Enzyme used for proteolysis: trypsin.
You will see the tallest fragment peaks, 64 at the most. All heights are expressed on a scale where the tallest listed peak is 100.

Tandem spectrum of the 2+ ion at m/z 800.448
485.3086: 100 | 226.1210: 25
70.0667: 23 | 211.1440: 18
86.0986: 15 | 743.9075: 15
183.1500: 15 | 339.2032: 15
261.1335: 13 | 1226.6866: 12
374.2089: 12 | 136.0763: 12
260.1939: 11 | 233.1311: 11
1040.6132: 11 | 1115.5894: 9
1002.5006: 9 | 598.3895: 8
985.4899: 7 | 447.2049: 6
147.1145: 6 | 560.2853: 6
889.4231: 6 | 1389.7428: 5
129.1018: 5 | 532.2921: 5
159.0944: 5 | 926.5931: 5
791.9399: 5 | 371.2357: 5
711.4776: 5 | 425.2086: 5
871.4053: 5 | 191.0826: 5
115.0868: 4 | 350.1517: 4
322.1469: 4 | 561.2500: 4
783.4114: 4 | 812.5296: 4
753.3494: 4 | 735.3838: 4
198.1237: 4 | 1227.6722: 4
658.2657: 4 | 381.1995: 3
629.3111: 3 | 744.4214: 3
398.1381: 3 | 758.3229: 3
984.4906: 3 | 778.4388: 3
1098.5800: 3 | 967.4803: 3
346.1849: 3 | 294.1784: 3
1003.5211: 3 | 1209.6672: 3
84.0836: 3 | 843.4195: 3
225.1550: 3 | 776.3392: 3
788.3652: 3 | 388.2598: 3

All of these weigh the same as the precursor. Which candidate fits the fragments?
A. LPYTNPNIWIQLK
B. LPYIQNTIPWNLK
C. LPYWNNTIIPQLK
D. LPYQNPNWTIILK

(C)

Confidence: very high
Fragment annotation: 147.1145 y(1) | 260.1939 y(2) | 388.2598 y(3) | 485.3086 y(4) | 598.3895 y(5) | 711.4776 y(6) | 812.5296 y(7) | 1040.6132 y(9) | 1226.6866 y(10) | 1389.7428 y(11) | 743.9075 y(12) 2+ | 211.1440 b(2) | 374.2089 b(3) | 560.2853 b(4) | 788.3652 b(6) | 889.4231 b(7) | 1002.5006 b(8) | 1115.5894 b(9) | 129.1018 y(1)-H2O | 371.2357 y(3)-NH3 | 1209.6672 y(10)-NH3 | 735.3838 y(12)-NH3 2+ | 871.4053 b(7)-H2O | 984.4906 b(8)-H2O | 985.4899 b(8)-NH3 | 1098.5800 b(9)-NH3 | 183.1500 a(2) | 532.2921 a(4) | 791.9399 p-NH3 2+ | 198.1237 PQ-CO internal | 226.1210 PQ internal | 339.2032 IPQ internal | 350.1517 YW internal | 447.2049 PYW internal | 561.2500 PYWN internal | 776.3392 PYWNNT internal | 70.0667 P immonium | 84.0836 K-NH3 immonium | 86.0986 L/I immonium | 136.0763 Y immonium | 159.0944 W immonium | 744.4214 y(12) 2+ isotope | 1227.6722 y(10) isotope